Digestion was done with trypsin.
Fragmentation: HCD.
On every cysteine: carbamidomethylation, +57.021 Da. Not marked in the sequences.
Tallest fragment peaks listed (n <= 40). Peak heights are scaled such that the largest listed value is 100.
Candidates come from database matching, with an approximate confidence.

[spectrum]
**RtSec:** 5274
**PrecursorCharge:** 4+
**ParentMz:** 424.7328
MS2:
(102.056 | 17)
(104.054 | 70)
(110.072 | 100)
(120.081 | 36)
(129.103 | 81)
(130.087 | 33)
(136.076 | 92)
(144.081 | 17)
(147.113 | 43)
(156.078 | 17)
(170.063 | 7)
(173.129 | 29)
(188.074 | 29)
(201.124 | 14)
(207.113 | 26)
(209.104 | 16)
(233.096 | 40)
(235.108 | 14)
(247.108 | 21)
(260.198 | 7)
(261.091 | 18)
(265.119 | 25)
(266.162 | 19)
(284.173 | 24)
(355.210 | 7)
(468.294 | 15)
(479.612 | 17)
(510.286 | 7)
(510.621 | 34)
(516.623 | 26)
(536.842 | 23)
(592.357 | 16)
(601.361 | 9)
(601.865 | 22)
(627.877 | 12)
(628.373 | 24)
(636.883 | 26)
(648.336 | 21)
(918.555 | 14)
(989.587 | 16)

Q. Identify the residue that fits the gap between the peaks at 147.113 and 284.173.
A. Delta = 137.060; match: histidine (H) (residue mass 137.059).

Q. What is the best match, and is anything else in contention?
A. MEYAEVRVLHLAHK
Assignment confidence: 0.99
Not ruled out: none

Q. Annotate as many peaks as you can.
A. 102.056 is E immonium, 104.054 is M immonium, 110.072 is H immonium, 129.103 is y1-18, 130.087 is y1-17, 136.076 is Y immonium, 147.113 is y1, 207.113 is int YA-28, 209.104 is int AH, 233.096 is a2, 235.108 is int YA, 261.091 is b2, 266.162 is y2-18, 284.173 is y2, 355.210 is y3, 468.294 is y4, 536.842 is y9^2, 592.357 is y10-18^2, 601.361 is y10^2, 627.877 is y11-18^2, 628.373 is y11-17^2, 636.883 is y11^2